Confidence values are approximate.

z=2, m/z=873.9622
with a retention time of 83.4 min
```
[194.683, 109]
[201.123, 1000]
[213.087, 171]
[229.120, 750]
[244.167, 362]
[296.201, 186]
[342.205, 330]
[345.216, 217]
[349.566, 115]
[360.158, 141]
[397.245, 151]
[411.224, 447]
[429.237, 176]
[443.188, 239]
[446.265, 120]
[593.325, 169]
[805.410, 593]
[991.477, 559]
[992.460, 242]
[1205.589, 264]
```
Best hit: DILSLTLGEPDFTTPK 99%
Calculated mass: 1745.9087 Da | Intensity explained: 84% | Backbone bonds with an ion: 10 of 15 | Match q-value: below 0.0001 | From protein: Aminotransferase (aspC, A0A0H2ZNI6) | Position in protein: 31-46 | Taxon: Streptococcus pneumoniae | Measured neutral mass: 1745.910 Da
Assignments:
244.167 → y(2)
345.216 → y(3)
446.265 → y(4)
593.325 → y(5)
805.410 → y(7)
991.477 → y(9)
1205.589 → y(11)
229.120 → b(2)
342.205 → b(3)
429.237 → b(4)
411.224 → b(4)-H2O
201.123 → a(2)
213.087 → internal-PD
360.158 → internal-PDF

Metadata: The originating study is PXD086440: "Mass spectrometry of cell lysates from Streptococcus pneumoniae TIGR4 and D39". Organisms in this study: Streptococcus pneumoniae TIGR4 and Streptococcus pneumoniae D39. The sample: strain: TIGR4; genotype: wild type; material: cell lysate; extract: size-exclusion fractions 4-5, >10 kDa, SDS-PAGE band. Protein digestion was performed with trypsin. The mass spectrometer was Q Exactive HF.